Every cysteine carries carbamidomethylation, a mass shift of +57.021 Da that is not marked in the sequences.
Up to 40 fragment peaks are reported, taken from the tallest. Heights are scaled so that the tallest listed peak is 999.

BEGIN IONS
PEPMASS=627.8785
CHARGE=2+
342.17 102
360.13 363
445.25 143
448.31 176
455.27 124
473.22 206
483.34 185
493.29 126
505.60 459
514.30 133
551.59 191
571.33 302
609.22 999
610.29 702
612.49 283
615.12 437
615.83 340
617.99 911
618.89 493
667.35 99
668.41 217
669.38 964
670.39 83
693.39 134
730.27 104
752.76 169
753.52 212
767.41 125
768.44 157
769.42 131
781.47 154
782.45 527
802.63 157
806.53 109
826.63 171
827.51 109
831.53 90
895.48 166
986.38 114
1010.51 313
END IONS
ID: LMDLLGEGLK(+4)R(+6) (confidence 0.99)
Chemical formula: C48[13C]6H93[2H]4N15O16S; Theoretical neutral mass: 1253.7411 Da; Mass error: +1.1 ppm; Intensity explained: 36%; From protein: Arginine--tRNA ligase, cytoplasmic (RARS1, P54136); Position in protein: 462-472; Taxon: Homo sapiens; Observed mass: 1253.742 Da; Order taken from the database: G8-R11
Fragment annotation: y4 (483.34); y5 (612.49); y6 (669.38); y7 (782.45); y8 (895.48); y8^2 (448.31); y9 (1010.51); y10^2 (571.33); b3 (360.13); b4 (473.22); b3-18 (342.17); b4-18 (455.27); a4 (445.25); y6 isotope (670.39)

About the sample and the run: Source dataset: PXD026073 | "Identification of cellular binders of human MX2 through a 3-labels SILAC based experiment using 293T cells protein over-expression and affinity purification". The sample comes from Homo sapiens. The sample: strain: 293T; material: cell lysate; extract: streptavidin affinity purification. Cleaved with trypsin. Spectra from LTQ Orbitrap Velos. Fragment m/z values are accurate only to about 0.5.